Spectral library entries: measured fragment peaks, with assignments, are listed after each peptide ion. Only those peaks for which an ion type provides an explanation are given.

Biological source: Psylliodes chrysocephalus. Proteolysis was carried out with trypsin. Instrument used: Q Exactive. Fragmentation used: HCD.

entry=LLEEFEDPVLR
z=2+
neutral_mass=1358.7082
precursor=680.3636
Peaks
m=102.0553 h=6 = immonium E
m=120.0809 h=30 = immonium F
m=175.1189 h=17 = y1
m=199.1804 h=100 = a2
m=213.0863 h=3 = internal DP
m=215.1390 h=10 = internal LE-CO
m=227.1753 h=60 = b2
m=231.0952 h=7 = internal EE-CO
m=241.0817 h=7 = internal EE-H2O
m=243.1335 h=17 = internal LE
m=249.1241 h=4 = internal EF-CO
m=259.0907 h=17 = internal EE
m=277.1178 h=7 = internal EF
m=288.2027 h=8 = y2
m=356.2176 h=14 = b3
m=372.1756 h=9 = internal LEE
m=388.1503 h=6 = internal EEF-H2O
m=392.1445 h=5 = internal FED
m=406.1606 h=5 = internal EEF
m=438.2361 h=5 = y7^2
m=484.3239 h=98 = y4
m=485.2579 h=6 = b4
m=599.3510 h=25 = y5
m=728.3934 h=29 = y6
m=875.4624 h=44 = y7
m=986.4982 h=6 = y8-H2O
m=1004.5063 h=36 = y8
m=1115.5413 h=9 = y9-H2O
m=1133.5479 h=59 = y9
m=1246.6305 h=6 = y10
Reliability: 0.99

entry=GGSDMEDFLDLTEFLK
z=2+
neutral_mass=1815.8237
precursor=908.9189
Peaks
m=129.1024 h=12 = y1-H2O
m=130.0865 h=15 = y1-NH3
m=147.1127 h=31 = y1
m=184.0719 h=9 = b3-H2O
m=202.0821 h=19 = b3
m=203.0661 h=11 = internal SD
m=219.0800 h=14 = internal DM-CO
m=229.1180 h=11 = internal LD
m=233.1648 h=9 = internal FL-CO
m=247.0745 h=12 = internal DM
m=260.1968 h=23 = y2
m=261.0903 h=17 = internal ME
m=261.1598 h=10 = internal FL
m=299.0985 h=41 = b4-H2O
m=317.1088 h=60 = b4
m=342.2026 h=33 = internal LDL
m=376.1171 h=17 = internal DME
m=407.2650 h=41 = y3
m=430.1387 h=18 = b5-H2O
m=448.1494 h=29 = b5
m=536.3088 h=31 = y4
m=559.1786 h=15 = b6-H2O
m=577.1925 h=16 = b6
m=637.3555 h=50 = y5
m=674.2099 h=12 = b7-H2O
m=692.2203 h=12 = b7
m=750.4394 h=42 = y6
m=865.4678 h=84 = y7
m=978.5514 h=73 = y8
m=1125.6199 h=58 = y9
m=1240.6464 h=100 = y10
m=1351.6796 h=15 = y11-H2O
m=1369.6870 h=73 = y11
m=1500.7341 h=21 = y12
Reliability: 0.99